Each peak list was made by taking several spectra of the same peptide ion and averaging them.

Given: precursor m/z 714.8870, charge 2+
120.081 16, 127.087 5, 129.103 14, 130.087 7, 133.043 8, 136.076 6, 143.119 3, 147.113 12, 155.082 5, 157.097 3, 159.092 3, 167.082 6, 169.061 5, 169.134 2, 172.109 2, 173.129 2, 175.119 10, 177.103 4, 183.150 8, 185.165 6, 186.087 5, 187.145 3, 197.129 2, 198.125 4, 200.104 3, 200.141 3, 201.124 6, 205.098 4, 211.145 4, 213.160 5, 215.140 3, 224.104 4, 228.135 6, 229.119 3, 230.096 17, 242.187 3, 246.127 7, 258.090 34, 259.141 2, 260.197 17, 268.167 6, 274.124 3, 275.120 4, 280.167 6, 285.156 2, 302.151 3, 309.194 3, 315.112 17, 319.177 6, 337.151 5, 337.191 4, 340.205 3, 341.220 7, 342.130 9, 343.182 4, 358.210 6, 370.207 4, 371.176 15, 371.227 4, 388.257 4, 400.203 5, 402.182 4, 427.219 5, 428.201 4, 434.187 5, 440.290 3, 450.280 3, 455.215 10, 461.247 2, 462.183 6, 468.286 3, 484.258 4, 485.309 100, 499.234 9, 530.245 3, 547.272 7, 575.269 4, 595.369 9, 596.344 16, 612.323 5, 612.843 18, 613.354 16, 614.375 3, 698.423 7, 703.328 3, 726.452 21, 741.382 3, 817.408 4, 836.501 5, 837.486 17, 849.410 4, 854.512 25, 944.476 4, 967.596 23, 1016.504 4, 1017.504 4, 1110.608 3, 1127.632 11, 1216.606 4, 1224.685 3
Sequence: FGPC[+57.0215]IQLQPQLK, probability 99%
Mods: carbamidomethylation on C4
Intensity explained: 67%
What each peak is: [(120.081, "immonium F"), (127.087, "GP-28 internal"), (129.103, "y1-18"), (130.087, "y1-17"), (133.043, "immonium C(cam)"), (147.113, "y1"), (155.082, "GP internal"), (177.103, "a2"), (205.098, "b2"), (230.096, "PC[+57.0215]-28 internal"), (242.187, "y2-18"), (246.127, "C[+57.0215]I-28 internal"), (258.090, "PC[+57.0215] internal"), (260.197, "y2"), (274.124, "C[+57.0215]I internal"), (302.151, "b3"), (315.112, "GPC[+57.0215] internal"), (370.207, "QLQ internal"), (371.176, "PC[+57.0215]I internal"), (371.227, "y3-17"), (388.257, "y3"), (402.182, "C[+57.0215]IQ internal"), (428.201, "GPC[+57.0215]I internal"), (434.187, "a4"), (462.183, "b4"), (468.286, "y4-17"), (485.309, "y4"), (499.234, "PC[+57.0215]IQ internal"), (547.272, "a5"), (575.269, "b5"), (596.344, "y5-17"), (612.323, "PC[+57.0215]IQL internal"), (612.843, "y10^2"), (613.354, "y10^2 iso1"), (703.328, "b6"), (726.452, "y6"), (837.486, "y7-17"), (854.512, "y7"), (944.476, "b8"), (967.596, "y8"), (1110.608, "y9-17"), (1127.632, "y9"), (1224.685, "y10")]

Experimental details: The biological material was derived from Escherichia coli. MS/MS fragmentation: HCD.